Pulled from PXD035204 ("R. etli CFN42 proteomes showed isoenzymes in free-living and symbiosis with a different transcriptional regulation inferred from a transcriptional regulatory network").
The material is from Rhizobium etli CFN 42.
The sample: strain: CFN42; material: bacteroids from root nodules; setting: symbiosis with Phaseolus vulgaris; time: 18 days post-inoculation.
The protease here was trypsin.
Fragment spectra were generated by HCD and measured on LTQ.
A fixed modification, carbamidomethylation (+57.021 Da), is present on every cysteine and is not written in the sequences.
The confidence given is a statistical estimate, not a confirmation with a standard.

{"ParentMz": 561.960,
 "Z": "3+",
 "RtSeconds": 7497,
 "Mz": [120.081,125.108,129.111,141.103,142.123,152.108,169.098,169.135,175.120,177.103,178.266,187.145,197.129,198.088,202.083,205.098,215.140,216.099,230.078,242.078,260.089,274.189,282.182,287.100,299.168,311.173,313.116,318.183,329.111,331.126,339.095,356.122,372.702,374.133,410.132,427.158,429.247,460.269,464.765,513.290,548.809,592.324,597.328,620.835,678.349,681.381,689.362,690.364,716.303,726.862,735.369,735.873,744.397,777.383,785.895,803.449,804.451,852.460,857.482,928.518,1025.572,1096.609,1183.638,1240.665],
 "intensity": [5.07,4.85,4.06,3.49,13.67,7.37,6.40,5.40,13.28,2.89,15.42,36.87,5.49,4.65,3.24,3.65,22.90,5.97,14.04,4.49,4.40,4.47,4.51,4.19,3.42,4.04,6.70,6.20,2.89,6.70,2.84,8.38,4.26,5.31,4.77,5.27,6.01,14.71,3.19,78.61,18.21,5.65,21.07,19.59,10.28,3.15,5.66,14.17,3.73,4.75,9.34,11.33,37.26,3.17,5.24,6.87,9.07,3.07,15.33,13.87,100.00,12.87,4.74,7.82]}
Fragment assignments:
mz,ion
175.120,y1
274.189,y2
460.269,y3
597.328,y4
299.168,y4++
744.397,y5
372.702,y5++
857.482,y6
429.247,y6++
928.518,y7
464.765,y7++
1025.572,y8
513.290,y8++
1096.609,y9
548.809,y9++
1183.638,y10
592.324,y10++
1240.665,y11
620.835,y11++
678.349,y12++
735.369,y13++
785.895,y14++
215.140,b2
726.862,y13-NH3++
777.383,y14-NH3++
197.129,b2-H2O
311.173,b3-H2O
187.145,a2
141.103,internal AP-CO
169.098,internal AP
198.088,internal TN-H2O
202.083,internal ND-CO
216.099,internal TN
230.078,internal ND
242.078,internal DGS-H2O
260.089,internal DGS
282.182,internal PAI
287.100,internal NDG
313.116,internal TND-H2O
331.126,internal TND
374.133,internal NDGS
120.081,F immonium
735.873,y13++ iso1
Rank 1: LTNDGSAPAIFHWVR, 99%
Modifications: none
Elemental formula: C77H114N22O21
Share of listed intensity explained: 81%
Species: Rhizobium etli